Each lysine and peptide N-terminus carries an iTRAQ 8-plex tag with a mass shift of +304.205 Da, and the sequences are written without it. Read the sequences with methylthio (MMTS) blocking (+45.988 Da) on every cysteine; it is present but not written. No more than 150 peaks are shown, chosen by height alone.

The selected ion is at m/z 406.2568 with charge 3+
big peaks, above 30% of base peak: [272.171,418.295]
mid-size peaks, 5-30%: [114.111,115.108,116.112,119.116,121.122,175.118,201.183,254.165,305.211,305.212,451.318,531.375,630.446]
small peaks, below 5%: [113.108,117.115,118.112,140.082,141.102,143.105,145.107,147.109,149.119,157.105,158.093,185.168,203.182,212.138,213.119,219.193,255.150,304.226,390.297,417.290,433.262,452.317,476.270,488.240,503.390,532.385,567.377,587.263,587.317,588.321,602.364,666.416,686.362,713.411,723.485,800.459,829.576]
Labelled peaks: 175.12 (y1 +R), 272.17 (y2 +P), 488.24 (y4 +TD), 587.32 (y5 +V), 418.30 (b1 +L), 531.38 (b2 +L), 630.45 (b3 +V), 158.09 (y1-NH3), 390.30 (a1), 305.21 (tag ion), 113.11 (reporter ion), 114.11 (reporter ion), 115.11 (reporter ion), 116.11 (reporter ion), 117.12 (reporter ion), 118.11 (reporter ion), 119.12 (reporter ion), 121.12 (reporter ion), 588.32 (y5 M+1)
Possible sequences:
#1 LLVVTDPR (very high)
Chemical formula: C48[13C]7H97N14[15N]O15
Calculated monoisotopic mass: 1215.7494 Da
Matched intensity: 74%
Bonds covered: 6 of 7
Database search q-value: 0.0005
Neutral mass: 1215.749 Da
Stretches of unproven order: T5-D6

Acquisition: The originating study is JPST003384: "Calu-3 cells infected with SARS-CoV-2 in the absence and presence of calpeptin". Sampled organism(s): Homo sapiens. Sample details: strain: Calu-3; material: cells. The protease used was trypsin. Measurements were performed with TripleTOF 5600 as the instrument.